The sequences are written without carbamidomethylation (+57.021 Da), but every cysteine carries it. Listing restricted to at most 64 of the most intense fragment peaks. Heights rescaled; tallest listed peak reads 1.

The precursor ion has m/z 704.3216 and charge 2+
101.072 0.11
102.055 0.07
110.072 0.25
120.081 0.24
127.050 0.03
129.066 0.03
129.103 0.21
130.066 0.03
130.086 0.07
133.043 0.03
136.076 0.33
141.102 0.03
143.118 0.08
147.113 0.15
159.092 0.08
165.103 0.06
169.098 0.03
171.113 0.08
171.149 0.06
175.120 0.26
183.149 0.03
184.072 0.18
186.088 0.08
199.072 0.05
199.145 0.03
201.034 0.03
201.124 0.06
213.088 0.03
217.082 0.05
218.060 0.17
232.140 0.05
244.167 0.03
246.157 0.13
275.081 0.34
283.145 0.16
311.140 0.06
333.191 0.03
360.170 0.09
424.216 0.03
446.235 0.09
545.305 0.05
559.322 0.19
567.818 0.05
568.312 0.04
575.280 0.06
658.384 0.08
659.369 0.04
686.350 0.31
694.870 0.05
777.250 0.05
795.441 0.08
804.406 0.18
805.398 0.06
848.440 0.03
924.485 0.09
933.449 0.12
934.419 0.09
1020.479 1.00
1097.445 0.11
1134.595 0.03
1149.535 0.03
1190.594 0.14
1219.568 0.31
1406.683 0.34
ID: GCGISEVCVAEAR [very strong, 99%]
PTMs: only the fixed ones
Elemental formula: C55H94N18O21S2
Monoisotopic mass: 1406.6282 Da
Precursor error: +0.3 ppm
Bond coverage: 9 of 12
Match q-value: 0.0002
Protein: G2/mitotic-specific cyclin-1 (CYC1, P41179)
Species: Trypanosoma brucei
Observed mass: 1406.629 Da
Residues whose order the peaks leave open: G1-C2, V7-C8, A10-E11
Ion assignments:
1020.479  y9
275.081  b3
175.120  y1
804.406  y7
218.060  b2
1190.594  y11
246.157  y2
933.449  y8
446.235  y4
102.055  E immonium
545.305  y5
133.043  C(cam) immonium

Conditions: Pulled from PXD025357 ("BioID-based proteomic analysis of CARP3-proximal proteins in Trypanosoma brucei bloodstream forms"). Source species: Trypanosoma brucei. The sample: material: cells; time: bloodstream form. The peptides result from digestion with trypsin. The peptides were measured on Q Exactive. Multiply charged fragments may be listed at their singly charged m/z, since the data were charge-deconvoluted.